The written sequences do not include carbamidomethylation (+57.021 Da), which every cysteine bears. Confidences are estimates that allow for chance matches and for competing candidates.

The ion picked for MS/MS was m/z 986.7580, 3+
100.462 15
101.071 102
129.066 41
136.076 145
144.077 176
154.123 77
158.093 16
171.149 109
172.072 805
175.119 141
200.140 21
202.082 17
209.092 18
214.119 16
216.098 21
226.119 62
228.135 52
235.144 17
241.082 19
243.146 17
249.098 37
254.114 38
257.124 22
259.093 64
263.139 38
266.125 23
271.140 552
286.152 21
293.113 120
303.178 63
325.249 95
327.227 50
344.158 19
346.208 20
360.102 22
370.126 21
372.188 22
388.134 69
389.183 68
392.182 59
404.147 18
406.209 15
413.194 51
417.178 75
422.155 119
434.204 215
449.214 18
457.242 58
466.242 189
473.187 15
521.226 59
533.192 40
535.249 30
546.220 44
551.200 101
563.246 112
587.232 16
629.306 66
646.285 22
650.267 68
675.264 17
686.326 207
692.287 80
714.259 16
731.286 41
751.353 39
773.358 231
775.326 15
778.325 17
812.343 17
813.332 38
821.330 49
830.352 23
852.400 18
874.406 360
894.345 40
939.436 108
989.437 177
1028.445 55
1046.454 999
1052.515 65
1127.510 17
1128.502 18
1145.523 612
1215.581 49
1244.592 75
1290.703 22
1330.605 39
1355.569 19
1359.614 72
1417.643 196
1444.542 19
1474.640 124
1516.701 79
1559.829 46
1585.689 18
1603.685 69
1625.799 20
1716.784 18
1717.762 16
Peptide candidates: {"[Carbamyl]-QVYEEEYGSNLEDDVVGDTSGYYQR": 0.90}
Modified residues: carbamylation on the N-terminus | Formula: C126H180N32O51 | Error: +1.6 ppm | Explained intensity: 79% | Backbone bonds with an ion: 21 of 24 | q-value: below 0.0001 | Organism: Mus musculus | Neutral mass: 2957.252 Da
What each peak is:
  101.071 imm Q
  136.076 imm Y
  144.077 a1
  158.093 y1-17
  172.072 b1
  175.119 y1
  200.140 int(NL-28)
  202.082 int(SN)
  228.135 int(NL)
  235.144 int(VY-28)
  241.082 int(EE-18)
  243.146 a2
  254.114 b2-17
  259.093 int(EE)
  263.139 int(VY)
  271.140 b2
  286.152 y2-17
  293.113 int(YE)
  303.178 y2
  360.102 int(EDD)
  370.126 int(EEE-18)
  372.188 int(GSNL)
  388.134 int(EEE)
  392.182 int(VYE)
  404.147 int(YEE-18)
  406.209 a3
  417.178 b3-17
  422.155 int(YEE)
  434.204 b3
  449.214 y3-17
  466.242 y3
  473.187 int(LEDD)
  521.226 int(VYEE)
  535.249 a4
  546.220 b4-17
  551.200 int(YEEE)
  563.246 b4
  629.306 y4
  675.264 b5-17
  686.326 y5
  692.287 b5
  773.358 y6
  821.330 b6
  874.406 y7
  989.437 y8
  1028.445 y9-18
  1046.454 y9
  1127.510 y10-18
  1128.502 y10-17
  1145.523 y10
  1244.592 y11
  1355.569 b11
  1359.614 y12
  1474.640 y13
  1585.689 y14-18
  1603.685 y14
  1716.784 y15

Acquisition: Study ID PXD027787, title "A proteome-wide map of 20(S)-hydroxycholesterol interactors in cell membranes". Derived from Mus musculus. Sample details: strain: NIH3T3; material: cell lysate; extract: biotinylated 20(S)-hydroxycholesterol probe pulldown. Enzyme: trypsin. MS2 fragmentation method: HCD.